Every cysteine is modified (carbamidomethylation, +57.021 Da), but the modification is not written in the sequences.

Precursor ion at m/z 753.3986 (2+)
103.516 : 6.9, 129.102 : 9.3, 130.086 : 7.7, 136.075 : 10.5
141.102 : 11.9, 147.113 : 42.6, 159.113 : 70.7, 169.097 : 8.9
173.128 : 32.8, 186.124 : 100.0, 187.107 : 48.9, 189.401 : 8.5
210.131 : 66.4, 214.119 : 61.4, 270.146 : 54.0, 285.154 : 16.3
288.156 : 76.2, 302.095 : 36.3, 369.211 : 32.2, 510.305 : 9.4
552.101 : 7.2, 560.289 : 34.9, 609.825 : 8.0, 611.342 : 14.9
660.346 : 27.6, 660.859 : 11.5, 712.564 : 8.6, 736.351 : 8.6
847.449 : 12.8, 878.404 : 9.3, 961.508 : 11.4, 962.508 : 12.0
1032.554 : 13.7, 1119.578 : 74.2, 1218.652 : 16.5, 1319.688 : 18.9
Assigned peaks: y1 +K = 147.113; y5 = 611.342; y8 +NHV = 961.508; y9 +A = 1032.554; y10 +S = 1119.578; y10²⁺ = 560.289; y11 +V = 1218.652; y11²⁺ = 609.825; y12 +T = 1319.688; y12²⁺ = 660.346; b2 +SV = 187.107; b3 +T = 288.156; y1-H2O = 129.102; y1-NH3 = 130.086; b2-H2O = 169.097; b3-H2O = 270.146; b4-H2O = 369.211; a2 = 159.113; immonium Y = 136.075; y8 M+1 = 962.508
Peptide matches:
- SVTVSANHVTYTVK (99%)
Modified residues: none
Monoisotopic mass: 1504.7886 Da
Intensity explained: 59%
Backbone bonds with an ion: 7 of 13
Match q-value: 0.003
Source protein: Peptidoglycan endopeptidase (BSQ49_11125, A0A3S6QRJ6)
Position in protein: 170-183
Taxon: Liquorilactobacillus hordei
Cleavage: one end was not made by the enzyme
Order taken from the database: S1-V2, N7-V9, T10-V13

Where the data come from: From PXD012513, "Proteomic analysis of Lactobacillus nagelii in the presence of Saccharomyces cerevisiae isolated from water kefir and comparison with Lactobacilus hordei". Cleavage enzyme: trypsin. MS/MS on Q Exactive HF, fragmentation by HCD.